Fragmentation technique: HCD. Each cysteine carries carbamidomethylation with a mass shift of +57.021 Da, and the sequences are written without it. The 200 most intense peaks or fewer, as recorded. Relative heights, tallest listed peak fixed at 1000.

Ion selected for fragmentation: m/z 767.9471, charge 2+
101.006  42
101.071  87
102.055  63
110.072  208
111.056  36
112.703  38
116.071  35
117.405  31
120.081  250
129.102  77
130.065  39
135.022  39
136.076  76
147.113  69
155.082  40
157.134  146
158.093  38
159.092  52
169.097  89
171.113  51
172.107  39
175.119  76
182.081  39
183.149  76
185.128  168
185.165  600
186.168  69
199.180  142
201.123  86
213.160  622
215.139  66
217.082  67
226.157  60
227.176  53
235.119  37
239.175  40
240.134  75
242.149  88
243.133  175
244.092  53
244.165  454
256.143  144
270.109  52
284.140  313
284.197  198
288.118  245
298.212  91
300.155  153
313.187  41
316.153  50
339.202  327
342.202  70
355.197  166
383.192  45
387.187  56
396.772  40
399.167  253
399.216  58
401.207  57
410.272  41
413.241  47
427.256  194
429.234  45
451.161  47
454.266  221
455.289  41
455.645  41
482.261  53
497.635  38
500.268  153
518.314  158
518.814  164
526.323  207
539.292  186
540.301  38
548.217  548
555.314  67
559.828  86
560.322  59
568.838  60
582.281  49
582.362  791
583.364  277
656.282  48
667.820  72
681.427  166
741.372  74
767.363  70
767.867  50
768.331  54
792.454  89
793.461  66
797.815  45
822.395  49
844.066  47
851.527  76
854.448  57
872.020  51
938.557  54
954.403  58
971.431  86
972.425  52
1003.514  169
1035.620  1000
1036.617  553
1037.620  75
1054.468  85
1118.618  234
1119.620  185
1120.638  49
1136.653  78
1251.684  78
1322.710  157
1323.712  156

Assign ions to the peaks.
m/z 101.071: immonium Q
m/z 129.102: y1-H2O
m/z 147.113: y1
m/z 157.134: int LA-CO
m/z 171.113: int GL
m/z 185.128: int LA
m/z 185.165: a2
m/z 186.168: a2 isotope
m/z 213.160: b2
m/z 217.082: int DT
m/z 242.149: int LQ
m/z 244.165: y2
m/z 270.109: int ADT-H2O
m/z 284.197: b3
m/z 288.118: int ADT
m/z 300.155: int LAD
m/z 339.202: int PLQ
m/z 355.197: y3-NH3
m/z 399.216: b4
m/z 454.266: int PSGLV
m/z 482.261: b5-H2O
m/z 500.268: b5
m/z 518.314: y10++
m/z 518.814: y10++ isotope
m/z 559.828: y11-H2O++
m/z 560.322: y11-NH3++
m/z 568.838: y11++
m/z 582.362: y5
m/z 583.364: y5 isotope
m/z 681.427: y6
m/z 741.372: b8
m/z 851.527: y8
m/z 854.448: b9
m/z 938.557: y9
m/z 1035.620: y10
m/z 1036.617: y10 isotope
m/z 1037.620: y10 2nd isotope
m/z 1136.653: y11
m/z 1251.684: y12
m/z 1322.710: y13
m/z 1323.712: y13 isotope

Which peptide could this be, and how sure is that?
VLADTPSGLVPLQPK
Probability: 99%

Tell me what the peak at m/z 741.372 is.
You are looking at b8 at m/z 741.372, which corresponds to the first 8 residues (VLADTPSG), charge 1+.